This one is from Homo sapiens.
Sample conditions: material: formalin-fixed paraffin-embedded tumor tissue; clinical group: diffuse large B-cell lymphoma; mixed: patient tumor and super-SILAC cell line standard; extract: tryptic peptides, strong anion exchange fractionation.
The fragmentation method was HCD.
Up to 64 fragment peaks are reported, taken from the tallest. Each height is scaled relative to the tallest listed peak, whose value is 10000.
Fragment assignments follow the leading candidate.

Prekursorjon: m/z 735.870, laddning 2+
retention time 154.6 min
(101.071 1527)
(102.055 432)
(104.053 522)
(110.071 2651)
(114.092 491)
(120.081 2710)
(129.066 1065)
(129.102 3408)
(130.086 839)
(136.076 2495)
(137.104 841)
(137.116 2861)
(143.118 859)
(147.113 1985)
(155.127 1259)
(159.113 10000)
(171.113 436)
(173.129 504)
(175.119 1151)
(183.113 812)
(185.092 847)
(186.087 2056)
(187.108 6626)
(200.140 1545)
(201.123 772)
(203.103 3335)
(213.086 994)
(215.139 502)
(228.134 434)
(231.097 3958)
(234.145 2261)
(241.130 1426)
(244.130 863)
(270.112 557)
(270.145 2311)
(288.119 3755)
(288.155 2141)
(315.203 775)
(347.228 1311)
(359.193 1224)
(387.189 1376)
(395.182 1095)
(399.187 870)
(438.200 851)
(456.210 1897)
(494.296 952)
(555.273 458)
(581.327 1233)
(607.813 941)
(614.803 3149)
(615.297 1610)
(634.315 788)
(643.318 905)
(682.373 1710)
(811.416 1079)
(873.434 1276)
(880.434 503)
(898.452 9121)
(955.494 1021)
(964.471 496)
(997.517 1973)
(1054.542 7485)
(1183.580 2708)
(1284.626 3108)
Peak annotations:
m/z 147.113: y(1) +K
m/z 234.145: y(2) +S
m/z 347.228: y(3) +L
m/z 494.296: y(4) +F
m/z 581.327: y(5) +S
m/z 682.373: y(6) +T
m/z 811.416: y(7) +E
m/z 898.452: y(8) +S
m/z 997.517: y(9) +V
m/z 1054.542: y(10) +G
m/z 1183.580: y(11) +E
m/z 1284.626: y(12) +T
m/z 187.108: b(2) +SV
m/z 288.155: b(3) +T
m/z 129.102: y(1)-H2O
m/z 130.086: y(1)-NH3
m/z 880.434: y(8)-H2O
m/z 270.145: b(3)-H2O
m/z 399.187: b(4)-H2O
m/z 456.210: b(5)-H2O
m/z 555.273: b(6)-H2O
m/z 159.113: a(2)
m/z 173.129: int. VT-CO
m/z 183.113: int. VT-H2O
m/z 201.123: int. VT
m/z 203.103: int. TE-CO
m/z 213.086: int. TE-H2O
m/z 231.097: int. TE
m/z 244.130: int. GVS
m/z 288.119: int. TEG
m/z 387.189: int. VTEG
m/z 102.055: imm. E
m/z 120.081: imm. F
Peptide: SVTEGVSETSFLSK (prob. 0.99)
Modified residues: none
Monoisotopic mass: 1469.7250 Da
Share of listed intensity explained: 69%
Neutral mass: 1469.725 Da